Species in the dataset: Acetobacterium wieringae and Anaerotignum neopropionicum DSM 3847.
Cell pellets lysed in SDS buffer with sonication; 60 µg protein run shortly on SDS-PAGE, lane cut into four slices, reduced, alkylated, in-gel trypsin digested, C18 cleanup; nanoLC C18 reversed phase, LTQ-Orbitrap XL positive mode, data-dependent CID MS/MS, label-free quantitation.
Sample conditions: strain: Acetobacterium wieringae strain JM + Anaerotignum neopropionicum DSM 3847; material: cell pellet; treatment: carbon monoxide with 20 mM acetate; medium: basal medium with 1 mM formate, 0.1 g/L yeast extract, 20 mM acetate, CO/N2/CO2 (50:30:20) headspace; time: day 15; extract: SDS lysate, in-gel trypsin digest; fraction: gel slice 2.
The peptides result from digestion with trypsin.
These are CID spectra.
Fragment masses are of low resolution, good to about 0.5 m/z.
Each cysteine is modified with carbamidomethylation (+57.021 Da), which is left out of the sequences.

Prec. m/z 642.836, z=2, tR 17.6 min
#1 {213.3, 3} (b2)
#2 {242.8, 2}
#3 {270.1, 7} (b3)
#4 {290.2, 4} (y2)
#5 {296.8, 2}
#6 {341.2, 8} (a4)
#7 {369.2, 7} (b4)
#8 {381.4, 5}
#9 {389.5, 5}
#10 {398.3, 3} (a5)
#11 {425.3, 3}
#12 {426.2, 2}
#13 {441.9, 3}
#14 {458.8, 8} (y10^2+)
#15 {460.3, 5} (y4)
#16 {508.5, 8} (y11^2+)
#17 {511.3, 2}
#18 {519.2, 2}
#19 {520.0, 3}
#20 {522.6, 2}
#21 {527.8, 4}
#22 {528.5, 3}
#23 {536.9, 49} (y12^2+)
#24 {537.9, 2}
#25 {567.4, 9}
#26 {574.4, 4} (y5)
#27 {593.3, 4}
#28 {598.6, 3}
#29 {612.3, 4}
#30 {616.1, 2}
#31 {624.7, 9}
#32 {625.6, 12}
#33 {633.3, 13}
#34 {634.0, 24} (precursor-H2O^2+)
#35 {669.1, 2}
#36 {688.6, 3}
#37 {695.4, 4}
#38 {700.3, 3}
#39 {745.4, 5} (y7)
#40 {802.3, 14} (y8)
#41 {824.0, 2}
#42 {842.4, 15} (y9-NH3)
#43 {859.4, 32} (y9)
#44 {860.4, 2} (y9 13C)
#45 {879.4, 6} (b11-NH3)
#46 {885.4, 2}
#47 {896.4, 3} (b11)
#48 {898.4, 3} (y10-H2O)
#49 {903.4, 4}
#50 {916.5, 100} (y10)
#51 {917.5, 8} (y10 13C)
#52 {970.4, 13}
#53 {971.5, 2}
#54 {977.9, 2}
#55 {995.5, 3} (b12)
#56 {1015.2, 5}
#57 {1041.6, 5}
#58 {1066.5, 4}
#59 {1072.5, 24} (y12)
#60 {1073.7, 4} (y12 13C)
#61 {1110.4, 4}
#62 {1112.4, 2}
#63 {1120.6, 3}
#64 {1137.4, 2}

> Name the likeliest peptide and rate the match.
VIGVGGGGNNAVDR
Assignment confidence: 0.99
Close rivals: none close

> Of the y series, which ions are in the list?
y2, y4, y5, y7, y8, y9, y10, y11 and y12.